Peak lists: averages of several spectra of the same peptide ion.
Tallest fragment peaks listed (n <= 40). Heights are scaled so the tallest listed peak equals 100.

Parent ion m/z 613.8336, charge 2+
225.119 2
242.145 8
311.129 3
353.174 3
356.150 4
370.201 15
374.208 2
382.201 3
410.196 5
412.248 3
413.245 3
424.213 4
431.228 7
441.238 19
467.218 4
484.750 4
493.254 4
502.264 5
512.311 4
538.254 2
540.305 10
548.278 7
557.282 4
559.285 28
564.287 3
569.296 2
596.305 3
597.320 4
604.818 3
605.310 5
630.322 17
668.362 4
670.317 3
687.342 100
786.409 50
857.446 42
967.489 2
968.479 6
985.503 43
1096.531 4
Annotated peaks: 374.208 (y4) | 431.228 (y5 +G) | 502.264 (y6 +A) | 559.285 (y7 +G) | 630.322 (y8 +A) | 687.342 (y9 +G) | 786.409 (y10 +V) | 857.446 (y11 +A) | 985.503 (y12 +Q) | 493.254 (y12++) | 557.282 (y13++ +Q) | 242.145 (b2 +LQ) | 370.201 (b3 +Q) | 441.238 (b4 +A) | 540.305 (b5 +V) | 597.320 (b6 +G) | 668.362 (b7 +A) | 670.317 (y9-NH3) | 968.479 (y12-NH3) | 1096.531 (y13-NH3) | 225.119 (b2-NH3) | 353.174 (b3-NH3) | 424.213 (b4-NH3) | 413.245 (a4) | 512.311 (a5) | 604.818 (parent-H2O++) | 605.310 (parent-NH3++)
Sequence: LQQAVGAGAGGAAR (99%)
Calculated monoisotopic mass: 1225.6527 Da
Order not fixed by the main ion series: G11-R14

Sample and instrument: Taxon: Zea mays. Method used for fragmentation: CID.